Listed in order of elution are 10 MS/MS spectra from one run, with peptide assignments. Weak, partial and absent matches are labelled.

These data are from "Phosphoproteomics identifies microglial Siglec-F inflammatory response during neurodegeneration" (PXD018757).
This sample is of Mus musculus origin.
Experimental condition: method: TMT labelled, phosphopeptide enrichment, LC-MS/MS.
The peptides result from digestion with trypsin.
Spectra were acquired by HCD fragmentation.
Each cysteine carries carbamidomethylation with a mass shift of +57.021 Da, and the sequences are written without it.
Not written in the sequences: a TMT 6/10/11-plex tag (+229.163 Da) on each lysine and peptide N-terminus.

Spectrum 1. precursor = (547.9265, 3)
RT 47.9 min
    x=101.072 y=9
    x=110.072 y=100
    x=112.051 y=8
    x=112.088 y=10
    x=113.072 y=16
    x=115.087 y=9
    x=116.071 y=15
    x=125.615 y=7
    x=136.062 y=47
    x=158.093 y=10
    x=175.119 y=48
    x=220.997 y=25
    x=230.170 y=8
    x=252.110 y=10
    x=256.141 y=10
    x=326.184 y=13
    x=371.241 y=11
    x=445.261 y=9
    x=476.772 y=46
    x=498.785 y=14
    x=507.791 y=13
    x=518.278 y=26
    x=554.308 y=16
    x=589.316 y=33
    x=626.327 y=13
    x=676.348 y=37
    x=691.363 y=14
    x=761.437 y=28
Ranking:
* GGSSASLHNS[Phospho]LM[Oxidation]R	strong
Monoisotopic mass: 1640.7545 Da
Peak annotations:
175.12 → y(1)
518.28 → b(4)
589.32 → b(5)
676.35 → b(6)
158.09 → y(1)-17
371.24 → y(3)-64
252.11 → internal HN
110.07 → imm(H)
112.09 → imm(R-17)
230.17 → whole tag

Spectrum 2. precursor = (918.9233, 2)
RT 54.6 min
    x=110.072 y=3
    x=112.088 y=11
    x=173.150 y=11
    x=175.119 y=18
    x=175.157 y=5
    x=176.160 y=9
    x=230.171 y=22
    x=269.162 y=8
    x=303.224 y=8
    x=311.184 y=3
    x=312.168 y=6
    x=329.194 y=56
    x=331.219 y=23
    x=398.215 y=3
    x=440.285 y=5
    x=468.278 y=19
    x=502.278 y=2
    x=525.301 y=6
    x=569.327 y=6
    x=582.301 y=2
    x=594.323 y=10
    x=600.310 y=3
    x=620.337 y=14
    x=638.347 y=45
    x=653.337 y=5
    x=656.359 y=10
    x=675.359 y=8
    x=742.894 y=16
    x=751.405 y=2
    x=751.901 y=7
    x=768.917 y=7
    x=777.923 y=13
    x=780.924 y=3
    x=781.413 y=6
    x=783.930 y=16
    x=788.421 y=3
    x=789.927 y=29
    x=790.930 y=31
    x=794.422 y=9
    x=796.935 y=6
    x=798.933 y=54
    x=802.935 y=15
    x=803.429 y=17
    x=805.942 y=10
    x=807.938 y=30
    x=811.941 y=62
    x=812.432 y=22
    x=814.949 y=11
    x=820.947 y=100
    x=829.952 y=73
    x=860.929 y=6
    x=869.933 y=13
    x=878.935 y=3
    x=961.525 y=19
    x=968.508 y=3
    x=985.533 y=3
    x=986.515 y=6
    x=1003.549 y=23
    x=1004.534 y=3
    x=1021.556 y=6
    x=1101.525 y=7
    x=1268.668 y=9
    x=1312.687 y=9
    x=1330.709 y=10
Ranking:
* THTS[Phospho]PPRAPSS[Phospho]PGR	very strong
Monoisotopic mass: 1835.8284 Da
Peak annotations:
175.12 → y(1)
329.19 → y(3)
1101.53 → y(10)
331.22 → b(1)
468.28 → b(2)
569.33 → b(3)
311.18 → y(3)-18
312.17 → y(3)-17
398.22 → y(4)-98
582.30 → y(6)-98
653.34 → y(7)-98
1003.55 → y(10)-98
502.28 → y(10)-98^2
638.35 → b(4)-98
303.22 → a(1)
440.29 → a(2)
869.93 → p-98^2
110.07 → imm(H)
112.09 → imm(R-17)
230.17 → whole tag

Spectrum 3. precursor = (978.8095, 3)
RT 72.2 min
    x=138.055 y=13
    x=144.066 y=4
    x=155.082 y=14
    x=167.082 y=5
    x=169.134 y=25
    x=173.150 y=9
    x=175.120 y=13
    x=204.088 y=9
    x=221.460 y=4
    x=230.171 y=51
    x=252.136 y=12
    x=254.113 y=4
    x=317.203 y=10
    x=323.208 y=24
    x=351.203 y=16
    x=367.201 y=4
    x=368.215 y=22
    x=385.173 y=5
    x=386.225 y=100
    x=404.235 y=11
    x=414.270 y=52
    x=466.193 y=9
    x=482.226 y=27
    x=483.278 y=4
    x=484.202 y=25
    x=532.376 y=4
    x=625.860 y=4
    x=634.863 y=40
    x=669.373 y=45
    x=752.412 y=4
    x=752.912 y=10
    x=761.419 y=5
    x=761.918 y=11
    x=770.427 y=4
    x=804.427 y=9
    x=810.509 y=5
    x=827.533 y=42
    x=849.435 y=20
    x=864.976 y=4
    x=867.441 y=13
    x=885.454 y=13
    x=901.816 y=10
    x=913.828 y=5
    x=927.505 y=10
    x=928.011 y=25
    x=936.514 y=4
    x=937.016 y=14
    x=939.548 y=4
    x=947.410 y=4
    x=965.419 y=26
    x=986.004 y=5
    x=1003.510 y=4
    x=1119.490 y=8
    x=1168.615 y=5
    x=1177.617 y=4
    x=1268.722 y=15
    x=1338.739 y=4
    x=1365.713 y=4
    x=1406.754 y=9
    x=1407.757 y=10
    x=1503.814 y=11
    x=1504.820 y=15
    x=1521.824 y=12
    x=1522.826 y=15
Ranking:
* SS[Phospho]PPATDPGPVPSS[Phospho]PSQEPPTKR	strong
* SS[Phospho]PPATDPGPVPS[Phospho]SPSQEPPTKR	very weak
The doubt is over which residue is modified.
Monoisotopic mass: 2933.3979 Da
Peak annotations for the leading candidate:
175.12 → y(1)
532.38 → y(2)
827.53 → y(5)
414.27 → y(5)^2
1268.72 → y(9)
634.86 → y(9)^2
317.20 → b(1)
484.20 → b(2)
965.42 → b(7)
1119.49 → b(9)
810.51 → y(5)-17
939.55 → y(6)-17
625.86 → y(9)-18^2
669.37 → y(10)-98^2
1521.82 → y(12)-98
761.42 → y(12)-98^2
936.51 → y(16)-98^2
386.23 → b(2)-98
466.19 → b(2)-18
483.28 → b(3)-98
752.41 → b(6)-98
867.44 → b(7)-98
947.41 → b(7)-18
155.08 → internal PG
252.14 → internal PGP
351.20 → internal PGPV
367.20 → internal PPAT
385.17 → internal PATD
482.23 → internal PPATD
230.17 → whole tag
1522.83 → y(12)-98 13C

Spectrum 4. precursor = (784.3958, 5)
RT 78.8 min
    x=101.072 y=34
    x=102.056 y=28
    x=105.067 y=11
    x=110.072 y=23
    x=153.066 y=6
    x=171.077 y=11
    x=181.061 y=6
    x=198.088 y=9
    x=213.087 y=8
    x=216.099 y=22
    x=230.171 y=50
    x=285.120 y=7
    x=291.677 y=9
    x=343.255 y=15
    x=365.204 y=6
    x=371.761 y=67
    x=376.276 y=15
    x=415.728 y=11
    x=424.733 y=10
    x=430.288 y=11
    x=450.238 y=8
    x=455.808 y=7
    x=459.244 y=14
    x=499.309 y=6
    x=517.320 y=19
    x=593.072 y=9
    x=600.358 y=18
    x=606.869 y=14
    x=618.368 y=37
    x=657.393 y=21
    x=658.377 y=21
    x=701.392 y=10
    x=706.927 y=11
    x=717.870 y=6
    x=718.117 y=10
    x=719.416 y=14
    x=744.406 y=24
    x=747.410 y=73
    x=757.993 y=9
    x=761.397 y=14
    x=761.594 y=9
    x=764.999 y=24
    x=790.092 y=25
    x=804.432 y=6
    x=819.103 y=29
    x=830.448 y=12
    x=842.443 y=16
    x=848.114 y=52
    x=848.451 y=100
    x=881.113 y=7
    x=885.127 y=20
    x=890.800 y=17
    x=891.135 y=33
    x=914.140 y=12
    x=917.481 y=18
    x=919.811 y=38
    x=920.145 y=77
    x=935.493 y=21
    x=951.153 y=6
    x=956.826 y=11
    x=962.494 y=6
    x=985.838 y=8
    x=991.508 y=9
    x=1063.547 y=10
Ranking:
* LSSTETSQSQSSHEEFRQEVTGSSAVS[Phospho]PIRK	moderate
Peak annotations:
376.28 → y(1)
371.76 → y(4)^2
343.26 → b(1)
430.29 → b(2)
517.32 → b(3)
618.37 → b(4)
747.41 → b(5)
848.45 → b(6)
935.49 → b(7)
1063.55 → b(8)
455.81 → y(6)-98^2
606.87 → y(10)-98^2
657.39 → y(11)-98^2
706.93 → y(12)-98^2
499.31 → b(3)-18
600.36 → b(4)-18
830.45 → b(6)-18
917.48 → b(7)-18
719.42 → a(5)
101.07 → imm(Q)
102.06 → imm(E)
110.07 → imm(H)
230.17 → whole tag

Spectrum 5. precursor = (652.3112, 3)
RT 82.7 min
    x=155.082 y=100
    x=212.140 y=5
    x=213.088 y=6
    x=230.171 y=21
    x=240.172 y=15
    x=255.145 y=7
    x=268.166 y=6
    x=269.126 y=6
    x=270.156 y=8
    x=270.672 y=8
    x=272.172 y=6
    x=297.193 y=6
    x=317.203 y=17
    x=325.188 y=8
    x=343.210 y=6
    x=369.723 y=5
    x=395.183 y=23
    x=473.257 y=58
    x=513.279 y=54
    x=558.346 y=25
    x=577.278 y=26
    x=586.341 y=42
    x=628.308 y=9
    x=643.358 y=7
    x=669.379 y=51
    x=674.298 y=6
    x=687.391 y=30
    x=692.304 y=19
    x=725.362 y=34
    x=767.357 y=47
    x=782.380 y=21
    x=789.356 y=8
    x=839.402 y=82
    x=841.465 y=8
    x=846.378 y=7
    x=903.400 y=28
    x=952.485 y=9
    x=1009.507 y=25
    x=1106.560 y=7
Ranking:
* SSS[Phospho]LTPGLGGPDSM[Oxidation]APR	weak
* SS[Phospho]SLTPGLGGPDSM[Oxidation]APR	very weak
The doubt is over which residue is modified.
Peak annotations for the leading candidate:
272.17 → y(2)
343.21 → y(3)
577.28 → y(5)
692.30 → y(6)
789.36 → y(7)
395.18 → y(7)^2
846.38 → y(8)
903.40 → y(9)
317.20 → b(1)
255.15 → y(2)-17
513.28 → y(5)-64
628.31 → y(6)-64
674.30 → y(6)-18
725.36 → y(7)-64
782.38 → y(8)-64
839.40 → y(9)-64
952.49 → y(10)-64
1009.51 → y(11)-64
1106.56 → y(12)-64
473.26 → b(3)-98
586.34 → b(4)-98
687.39 → b(5)-98
767.36 → b(5)-18
841.47 → b(7)-98
268.17 → internal PGL
325.19 → internal PGLG
230.17 → whole tag

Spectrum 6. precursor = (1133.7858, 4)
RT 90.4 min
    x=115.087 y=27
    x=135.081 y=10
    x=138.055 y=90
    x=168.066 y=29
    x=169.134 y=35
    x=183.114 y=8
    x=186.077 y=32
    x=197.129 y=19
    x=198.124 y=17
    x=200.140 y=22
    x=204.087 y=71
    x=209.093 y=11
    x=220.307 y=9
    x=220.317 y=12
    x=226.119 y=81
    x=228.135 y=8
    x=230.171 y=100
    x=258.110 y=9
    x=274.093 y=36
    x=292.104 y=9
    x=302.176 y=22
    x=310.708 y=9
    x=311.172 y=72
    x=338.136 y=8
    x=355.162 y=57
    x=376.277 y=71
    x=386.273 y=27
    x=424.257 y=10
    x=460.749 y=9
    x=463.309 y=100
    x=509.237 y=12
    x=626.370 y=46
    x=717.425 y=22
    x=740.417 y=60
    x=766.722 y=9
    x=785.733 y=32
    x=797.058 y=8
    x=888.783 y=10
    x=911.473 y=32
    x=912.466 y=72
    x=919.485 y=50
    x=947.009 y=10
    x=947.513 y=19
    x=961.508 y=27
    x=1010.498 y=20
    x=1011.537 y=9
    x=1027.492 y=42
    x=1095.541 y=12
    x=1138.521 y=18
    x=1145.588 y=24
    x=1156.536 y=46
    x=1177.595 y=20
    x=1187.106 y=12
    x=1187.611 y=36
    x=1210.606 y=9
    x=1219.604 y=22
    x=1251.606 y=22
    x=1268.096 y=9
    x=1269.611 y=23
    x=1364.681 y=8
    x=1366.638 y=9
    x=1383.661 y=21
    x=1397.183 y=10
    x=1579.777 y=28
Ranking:
* RYVS[Phospho]SDGTEKEEVTM[Oxidation]QGM[Oxidation]PQEPVNIEDGDNYSK	weak
* RYVSS[Phospho]DGTEKEEVTM[Oxidation]QGM[Oxidation]PQEPVNIEDGDNYSK	very weak
* RYVSSDGT[Phospho]EKEEVTM[Oxidation]QGM[Oxidation]PQEPVNIEDGDNYSK	very weak
The doubt is over which residue is modified.
Peak annotations for the leading candidate:
376.28 → y(1)
463.31 → y(2)
626.37 → y(3)
740.42 → y(4)
912.47 → y(6)
1027.49 → y(7)
1156.54 → y(8)
1269.61 → y(9)
1383.66 → y(10)
1579.78 → y(12)
386.27 → b(1)
509.24 → b(6)^2
1138.52 → y(8)-18
1251.61 → y(9)-18
1366.64 → y(10)-17
717.43 → b(4)-98
919.49 → b(6)-98
911.47 → b(12)-98^2
1011.54 → b(14)-98^2
1177.60 → b(17)-98^2
311.17 → internal PVN
355.16 → internal PQE
424.26 → internal PVNI
230.17 → whole tag

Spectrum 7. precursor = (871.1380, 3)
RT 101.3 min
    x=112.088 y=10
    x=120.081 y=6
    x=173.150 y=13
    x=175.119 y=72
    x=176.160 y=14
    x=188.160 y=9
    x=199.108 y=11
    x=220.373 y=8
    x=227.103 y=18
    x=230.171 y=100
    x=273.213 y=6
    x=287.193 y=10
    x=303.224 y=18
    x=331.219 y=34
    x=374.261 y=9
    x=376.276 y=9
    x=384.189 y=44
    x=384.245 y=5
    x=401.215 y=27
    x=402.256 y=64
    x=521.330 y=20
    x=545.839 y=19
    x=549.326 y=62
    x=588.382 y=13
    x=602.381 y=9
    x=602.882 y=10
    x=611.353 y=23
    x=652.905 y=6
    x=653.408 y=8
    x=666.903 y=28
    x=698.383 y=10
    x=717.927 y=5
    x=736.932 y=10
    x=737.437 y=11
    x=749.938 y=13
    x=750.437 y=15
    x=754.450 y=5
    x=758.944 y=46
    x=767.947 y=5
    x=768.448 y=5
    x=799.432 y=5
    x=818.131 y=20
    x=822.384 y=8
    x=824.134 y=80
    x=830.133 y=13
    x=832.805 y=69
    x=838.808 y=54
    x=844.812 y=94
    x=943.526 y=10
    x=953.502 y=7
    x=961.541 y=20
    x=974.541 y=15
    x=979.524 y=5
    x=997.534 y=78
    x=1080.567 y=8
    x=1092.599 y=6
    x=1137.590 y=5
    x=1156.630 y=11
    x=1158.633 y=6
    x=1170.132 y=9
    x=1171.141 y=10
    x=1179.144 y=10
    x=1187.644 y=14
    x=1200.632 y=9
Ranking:
* TAFPSKLETT[Phospho]PTTSPLPER	strong
* TAFPSKLET[Phospho]TPTTSPLPER	very weak
The doubt is over which residue is modified.
Monoisotopic mass: 2610.3712 Da
Peak annotations for the leading candidate:
175.12 → y(1)
401.22 → y(3)
611.35 → y(5)
698.38 → y(6)
799.43 → y(7)
997.53 → y(9)
331.22 → b(1)
402.26 → b(2)
549.33 → b(3)
545.84 → b(6)^2
602.38 → b(7)^2
666.90 → b(8)^2
384.19 → y(3)-17
979.52 → y(9)-18
1080.57 → y(10)-98
384.25 → b(2)-18
758.94 → b(10)-98^2
303.22 → a(1)
374.26 → a(2)
521.33 → a(3)
199.11 → internal PT
227.10 → internal PE
112.09 → imm(R-17)
120.08 → imm(F)
230.17 → whole tag
602.88 → b(7)^2 13C

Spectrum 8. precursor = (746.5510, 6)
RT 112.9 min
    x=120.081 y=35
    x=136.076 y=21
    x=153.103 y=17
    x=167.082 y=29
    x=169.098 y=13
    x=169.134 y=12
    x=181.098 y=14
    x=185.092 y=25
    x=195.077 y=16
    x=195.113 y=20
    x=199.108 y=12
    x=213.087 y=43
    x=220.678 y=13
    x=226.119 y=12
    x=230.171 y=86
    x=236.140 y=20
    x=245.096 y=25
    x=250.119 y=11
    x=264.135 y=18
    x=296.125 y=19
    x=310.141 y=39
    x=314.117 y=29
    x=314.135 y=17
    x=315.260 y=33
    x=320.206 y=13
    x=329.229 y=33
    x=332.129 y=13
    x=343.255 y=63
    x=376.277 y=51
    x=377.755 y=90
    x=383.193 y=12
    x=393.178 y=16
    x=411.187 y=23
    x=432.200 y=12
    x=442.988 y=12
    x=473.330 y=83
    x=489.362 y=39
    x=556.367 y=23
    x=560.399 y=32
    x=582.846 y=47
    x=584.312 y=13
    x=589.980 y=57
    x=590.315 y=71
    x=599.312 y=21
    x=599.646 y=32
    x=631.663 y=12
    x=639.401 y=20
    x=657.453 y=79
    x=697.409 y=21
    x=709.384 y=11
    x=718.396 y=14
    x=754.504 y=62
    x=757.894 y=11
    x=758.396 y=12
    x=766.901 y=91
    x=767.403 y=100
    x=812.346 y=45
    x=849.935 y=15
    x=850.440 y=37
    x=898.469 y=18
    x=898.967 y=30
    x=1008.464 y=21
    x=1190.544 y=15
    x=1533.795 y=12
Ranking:
* IPQEPRPSPEGDPS[Phospho]PPPPPTPM[Oxidation]SALVPDTPPDTPPALK	moderate
* IPQEPRPS[Phospho]PEGDPSPPPPPTPM[Oxidation]SALVPDTPPDTPPALK	very weak
The doubt is over which residue is modified.
Peak annotations for the leading candidate:
376.28 → y(1)
489.36 → y(2)
560.40 → y(3)
657.45 → y(4)
329.23 → y(4)^2
754.50 → y(5)
377.76 → y(5)^2
582.85 → y(9)^2
343.26 → b(1)
697.41 → b(4)
709.38 → b(11)^2
766.90 → b(12)^2
757.89 → b(12)-18^2
849.94 → b(14)-98^2
898.47 → b(15)-98^2
315.26 → a(1)
296.13 → internal SPE-18
310.14 → internal PPD
314.12 → internal PM[Oxidation]S-18
314.14 → internal SPE
332.13 → internal PM[Oxidation]S
411.19 → internal PSPE
230.17 → whole tag
758.40 → b(12)-18^2 13C
767.40 → b(12)^2 13C
898.97 → b(15)-98^2 13C

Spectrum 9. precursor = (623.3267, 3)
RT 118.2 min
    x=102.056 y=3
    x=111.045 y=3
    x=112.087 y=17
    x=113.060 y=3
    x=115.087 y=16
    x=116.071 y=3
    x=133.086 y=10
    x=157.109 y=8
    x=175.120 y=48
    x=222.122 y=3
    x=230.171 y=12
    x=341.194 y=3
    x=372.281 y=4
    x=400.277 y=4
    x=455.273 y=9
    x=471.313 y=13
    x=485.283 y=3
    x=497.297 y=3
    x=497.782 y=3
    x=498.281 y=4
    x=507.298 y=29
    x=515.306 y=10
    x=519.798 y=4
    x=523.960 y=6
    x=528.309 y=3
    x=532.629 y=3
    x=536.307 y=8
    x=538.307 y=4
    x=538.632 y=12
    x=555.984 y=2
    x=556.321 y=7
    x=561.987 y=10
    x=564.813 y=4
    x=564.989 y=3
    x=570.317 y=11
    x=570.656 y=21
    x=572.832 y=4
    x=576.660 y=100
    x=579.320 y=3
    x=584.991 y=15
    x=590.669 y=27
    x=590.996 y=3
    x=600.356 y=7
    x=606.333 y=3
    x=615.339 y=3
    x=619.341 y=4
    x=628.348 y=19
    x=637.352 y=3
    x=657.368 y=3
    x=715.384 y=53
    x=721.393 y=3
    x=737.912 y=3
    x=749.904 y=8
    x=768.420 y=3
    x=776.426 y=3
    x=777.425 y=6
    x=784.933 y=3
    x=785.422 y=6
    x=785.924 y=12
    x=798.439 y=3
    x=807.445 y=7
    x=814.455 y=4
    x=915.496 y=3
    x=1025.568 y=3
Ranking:
* GLAEDVTRTT[Phospho]PSRR	strong
* GLAEDVTRT[Phospho]TPSRR	very weak
The doubt is over which residue is modified.
Monoisotopic mass: 1866.9516 Da
Peak annotations for the leading candidate:
175.12 → y(1)
515.31 → y(4)
400.28 → b(2)
471.31 → b(3)
600.36 → b(4)
715.38 → b(5)
814.46 → b(6)
915.50 → b(7)
536.31 → b(8)^2
157.11 → y(1)-18
497.30 → y(4)-18
498.28 → y(4)-17
528.31 → y(9)-98^2
628.35 → b(10)-98^2
798.44 → b(13)-98^2
372.28 → a(2)
590.67 → p-98^3
341.19 → internal PSR
102.06 → imm(E)
112.09 → imm(R-17)
230.17 → whole tag

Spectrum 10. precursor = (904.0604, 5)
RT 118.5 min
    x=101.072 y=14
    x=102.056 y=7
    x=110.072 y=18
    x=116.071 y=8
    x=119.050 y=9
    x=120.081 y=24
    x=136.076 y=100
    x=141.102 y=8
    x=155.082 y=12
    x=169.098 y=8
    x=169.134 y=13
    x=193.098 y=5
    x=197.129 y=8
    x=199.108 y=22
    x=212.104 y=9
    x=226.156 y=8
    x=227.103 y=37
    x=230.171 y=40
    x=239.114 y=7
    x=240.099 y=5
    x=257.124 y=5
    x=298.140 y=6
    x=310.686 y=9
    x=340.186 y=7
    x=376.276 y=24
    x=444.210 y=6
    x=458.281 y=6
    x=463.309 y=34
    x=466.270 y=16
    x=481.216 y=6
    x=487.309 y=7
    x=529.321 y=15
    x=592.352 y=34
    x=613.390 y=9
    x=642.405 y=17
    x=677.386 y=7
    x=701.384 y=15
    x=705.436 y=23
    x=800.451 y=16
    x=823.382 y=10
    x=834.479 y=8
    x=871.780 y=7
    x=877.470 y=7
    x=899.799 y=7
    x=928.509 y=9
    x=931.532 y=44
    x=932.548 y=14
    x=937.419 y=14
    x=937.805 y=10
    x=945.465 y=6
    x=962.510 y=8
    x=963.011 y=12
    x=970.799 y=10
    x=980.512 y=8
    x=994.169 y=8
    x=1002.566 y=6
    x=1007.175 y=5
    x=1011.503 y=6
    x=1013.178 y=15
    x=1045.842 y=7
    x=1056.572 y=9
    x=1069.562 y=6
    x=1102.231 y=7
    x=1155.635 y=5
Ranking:
* VEAIPNS[Phospho]KSEEETS[Phospho]PLVTHQNPAGPVAIAPELESK	very weak
* VEAIPNSKS[Phospho]EEETS[Phospho]PLVTHQNPAGPVAIAPELESK	very weak
* VEAIPNSKSEEET[Phospho]S[Phospho]PLVTHQNPAGPVAIAPELESK	very weak
The doubt is over which residue is modified.
Peak annotations for the leading candidate:
376.28 → y(1)
463.31 → y(2)
592.35 → y(3)
705.44 → y(4)
834.48 → y(5)
931.53 → y(6)
466.27 → y(6)^2
1002.57 → y(7)
458.28 → b(2)
529.32 → b(3)
642.41 → b(4)
877.47 → b(12)-98^2
1011.50 → b(14)-98^2
298.14 → internal APE
340.19 → internal PEL
481.22 → internal THQN
101.07 → imm(Q)
102.06 → imm(E)
110.07 → imm(H)
230.17 → whole tag